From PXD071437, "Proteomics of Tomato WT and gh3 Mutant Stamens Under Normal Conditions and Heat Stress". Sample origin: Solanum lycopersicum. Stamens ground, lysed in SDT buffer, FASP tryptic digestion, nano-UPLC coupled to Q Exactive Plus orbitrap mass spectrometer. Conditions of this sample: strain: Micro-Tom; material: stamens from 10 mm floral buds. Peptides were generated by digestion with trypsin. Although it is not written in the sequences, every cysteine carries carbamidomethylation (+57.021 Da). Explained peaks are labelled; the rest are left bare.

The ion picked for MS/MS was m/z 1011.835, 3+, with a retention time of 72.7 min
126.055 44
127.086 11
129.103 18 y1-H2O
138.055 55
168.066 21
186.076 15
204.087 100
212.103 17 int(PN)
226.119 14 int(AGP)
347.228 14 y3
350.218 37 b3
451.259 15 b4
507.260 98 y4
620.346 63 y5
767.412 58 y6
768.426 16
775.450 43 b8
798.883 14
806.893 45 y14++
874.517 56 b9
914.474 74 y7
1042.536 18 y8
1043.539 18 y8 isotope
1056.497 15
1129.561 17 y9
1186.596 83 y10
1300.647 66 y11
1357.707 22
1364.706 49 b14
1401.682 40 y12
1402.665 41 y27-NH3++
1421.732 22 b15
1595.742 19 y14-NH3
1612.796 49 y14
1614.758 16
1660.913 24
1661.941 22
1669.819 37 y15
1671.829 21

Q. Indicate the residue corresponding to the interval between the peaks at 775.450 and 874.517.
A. Peak-to-peak difference 99.067; matches valine (V), residue mass 99.068.

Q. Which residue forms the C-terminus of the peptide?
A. Lysine, written K.

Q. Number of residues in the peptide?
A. Residue count: 29.

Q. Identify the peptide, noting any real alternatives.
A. LVHTGPGIVSM[+15.9949]ANAGPNTNGSQFFICTVK (prob. 99%)

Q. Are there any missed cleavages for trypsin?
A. No site was missed.

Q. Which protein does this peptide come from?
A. Peptidyl-prolyl cis-trans isomerase (LOC101263049, A0A3Q7EA02), residues 170 to 198.

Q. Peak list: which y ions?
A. y3, y4, y5, y6, y7, y8, y9, y10, y11, y12, y14 and y15.